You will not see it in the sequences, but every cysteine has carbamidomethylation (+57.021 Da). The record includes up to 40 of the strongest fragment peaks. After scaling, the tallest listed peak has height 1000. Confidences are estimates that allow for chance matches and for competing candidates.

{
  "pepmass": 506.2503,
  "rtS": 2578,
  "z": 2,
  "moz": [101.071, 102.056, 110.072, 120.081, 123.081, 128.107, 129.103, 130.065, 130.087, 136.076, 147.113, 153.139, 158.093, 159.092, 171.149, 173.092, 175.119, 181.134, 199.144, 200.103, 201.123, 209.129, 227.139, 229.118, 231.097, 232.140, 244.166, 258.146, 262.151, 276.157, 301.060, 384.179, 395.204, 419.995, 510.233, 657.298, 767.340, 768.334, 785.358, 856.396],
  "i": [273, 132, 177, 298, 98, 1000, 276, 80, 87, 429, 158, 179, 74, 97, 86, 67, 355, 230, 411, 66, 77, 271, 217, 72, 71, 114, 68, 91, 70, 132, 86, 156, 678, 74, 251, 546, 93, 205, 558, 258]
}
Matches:
- (ac)-LAQFDYGR - 0.99
Mods: acetylation on the N-terminus
Mass error: +3.9 ppm
Neutral mass: 1010.486 Da
Order taken from the database: none
Peaks accounted for:
175.119	y1
232.140	y2
395.204	y3
510.233	y4
657.298	y5
785.358	y6
856.396	y7
227.139	b2
158.093	y1-NH3
767.340	y6-H2O
768.334	y6-NH3
384.179	y6-H2O 2+
209.129	b2-H2O
128.107	a1
199.144	a2
200.103	AQ internal
101.071	immonium Q
120.081	immonium F
136.076	immonium Y

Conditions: Sample: Homo sapiens. The study examines how the apoptosis signal-regulating kinase (ASK1, ASK2, ASK3) signalosome assembles and what its stoichiometry is in human cells under stress from the lipid electrophile 4-hydroxynonenal (HNE). Tagged and endogenous ASK proteins were immunoprecipitated from cells treated with HNE or ethanol vehicle, with control pull-downs and ASK1 siRNA knockdown, then analysed by targeted mass spectrometry with calibration curves. Complexes were also separated by size exclusion chromatography. Sample details: tag: HA. The protease used was trypsin. Fragmentation by HCD.